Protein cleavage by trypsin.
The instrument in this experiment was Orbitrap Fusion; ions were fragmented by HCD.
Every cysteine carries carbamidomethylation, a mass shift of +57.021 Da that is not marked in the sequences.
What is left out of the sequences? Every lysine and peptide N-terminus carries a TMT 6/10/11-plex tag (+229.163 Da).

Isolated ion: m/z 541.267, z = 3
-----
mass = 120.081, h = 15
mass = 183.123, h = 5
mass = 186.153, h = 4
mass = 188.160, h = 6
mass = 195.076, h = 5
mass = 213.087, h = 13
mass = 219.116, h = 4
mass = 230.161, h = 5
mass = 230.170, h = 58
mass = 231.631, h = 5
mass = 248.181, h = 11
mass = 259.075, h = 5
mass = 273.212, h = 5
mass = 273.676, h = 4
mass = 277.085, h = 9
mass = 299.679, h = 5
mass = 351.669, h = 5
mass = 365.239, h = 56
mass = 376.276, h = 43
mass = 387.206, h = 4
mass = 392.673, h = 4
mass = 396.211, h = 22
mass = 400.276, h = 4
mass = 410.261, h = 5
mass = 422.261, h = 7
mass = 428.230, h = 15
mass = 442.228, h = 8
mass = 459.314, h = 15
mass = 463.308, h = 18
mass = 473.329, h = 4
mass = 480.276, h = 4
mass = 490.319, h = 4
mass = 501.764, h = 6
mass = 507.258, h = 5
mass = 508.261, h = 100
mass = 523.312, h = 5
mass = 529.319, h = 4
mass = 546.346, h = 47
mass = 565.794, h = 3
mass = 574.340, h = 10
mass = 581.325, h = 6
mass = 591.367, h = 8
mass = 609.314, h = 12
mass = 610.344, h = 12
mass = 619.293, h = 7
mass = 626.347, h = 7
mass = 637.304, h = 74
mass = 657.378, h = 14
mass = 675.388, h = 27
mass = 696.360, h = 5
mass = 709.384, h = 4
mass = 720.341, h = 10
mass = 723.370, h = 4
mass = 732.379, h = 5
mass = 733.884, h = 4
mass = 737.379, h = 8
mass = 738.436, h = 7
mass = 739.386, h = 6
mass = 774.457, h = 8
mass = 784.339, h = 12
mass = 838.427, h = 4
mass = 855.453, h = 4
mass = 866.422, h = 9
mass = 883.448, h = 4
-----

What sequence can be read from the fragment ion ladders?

Neutral precursor mass: 1620.779 Da, from m/z 541.267 at charge 3+.

y series, reading in from the C-terminus, initial value water plus a proton (19.018):
y1 376.276: +357.258 = K(+229.16)
y2 523.312: +147.036 = M(+15.99)
y3 610.344: +87.032 = S
y4 739.386: +129.042 = E
MH+ minus the last y ion: 882.40 = a gap (residues unknown)

Reading from the N-terminal end, the b series starts at a proton (1.007):
b2 508.261: +507.254 = maybe D + Y, or F + M, or M + M(+15.99), after taking off the terminal +229.16; order not shown
b3 637.304: +129.043 = E
b4 784.339: +147.035 = M(+15.99)

Between the cleavages of b 784.339 and y 739.386, by the precursor mass: 99.07 = V

Combined: [gap 507.254]EM(+15.99)VESM(+15.99)K. These steps give only the mass of each gap.

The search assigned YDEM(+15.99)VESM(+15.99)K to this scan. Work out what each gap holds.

(+229.16)-YD accounts for the 507.254 gap (calc. 507.253).
Total: 1620.778 Da calculated, 1620.779 Da from the precursor.

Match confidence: 99%
Peak identities:
- 376.276: y(1)
- 523.312: y(2)
- 610.344: y(3)
- 739.386: y(4)
- 508.261: b(2)
- 637.304: b(3)
- 784.339: b(4)
- 459.314: y(2)-CH4SO
- 546.346: y(3)-CH4SO
- 675.388: y(4)-CH4SO
- 774.457: y(5)-CH4SO
- 619.293: b(3)-H2O
- 720.341: b(4)-CH4SO
- 365.239: a(1)
- 609.314: a(3)
- 230.170: cleaved tag